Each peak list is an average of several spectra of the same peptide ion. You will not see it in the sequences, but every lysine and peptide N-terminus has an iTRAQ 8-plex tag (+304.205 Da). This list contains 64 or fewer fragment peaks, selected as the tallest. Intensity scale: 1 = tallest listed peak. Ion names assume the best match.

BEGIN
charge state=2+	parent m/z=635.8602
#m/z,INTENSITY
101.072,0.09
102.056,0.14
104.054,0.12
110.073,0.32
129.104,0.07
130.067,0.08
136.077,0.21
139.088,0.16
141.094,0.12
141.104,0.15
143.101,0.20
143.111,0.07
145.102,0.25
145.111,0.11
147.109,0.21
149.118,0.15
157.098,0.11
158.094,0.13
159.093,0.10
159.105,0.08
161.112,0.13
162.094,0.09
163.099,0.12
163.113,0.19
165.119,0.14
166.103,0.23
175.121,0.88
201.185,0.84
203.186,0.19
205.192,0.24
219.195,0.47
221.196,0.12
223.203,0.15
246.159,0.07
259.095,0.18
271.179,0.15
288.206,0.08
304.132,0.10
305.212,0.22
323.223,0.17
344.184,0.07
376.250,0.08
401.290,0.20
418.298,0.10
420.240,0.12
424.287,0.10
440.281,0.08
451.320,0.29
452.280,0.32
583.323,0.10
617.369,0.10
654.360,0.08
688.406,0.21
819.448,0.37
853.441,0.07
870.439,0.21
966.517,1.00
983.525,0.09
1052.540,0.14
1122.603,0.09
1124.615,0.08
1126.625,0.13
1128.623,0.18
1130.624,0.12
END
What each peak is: y_1+ +R = 175.12, y_2+ +I = 288.21, y_3+ +I = 401.29, y_5+ +SE = 617.37, y_6+ +A = 688.41, y_7+ +M = 819.45, b_1+ +F = 452.28, b_2+ +M = 583.32, b_3+ +A = 654.36, b_5+ +SE = 870.44, b_6+ +I = 983.53, y_1-NH3+ = 158.09, y_2-NH3+ = 271.18, a_1+ = 424.29, Imm-E = 102.06, Imm-M = 104.05, whole tag = 305.21
Candidate peptides:
1. FMASEIIR [99%]
Formula: C50[13C]7H95N14[15N]O15S | Share of listed intensity explained: 29% | Backbone bonds with an ion: 6 of 7 | Protein: GTPase Era (era, P06616) | Protein positions: 192-199 | Taxon: Escherichia coli | Order not shown by the fragments: S4-E5

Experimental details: Sample species: Escherichia coli. Ion dissociation was performed by HCD.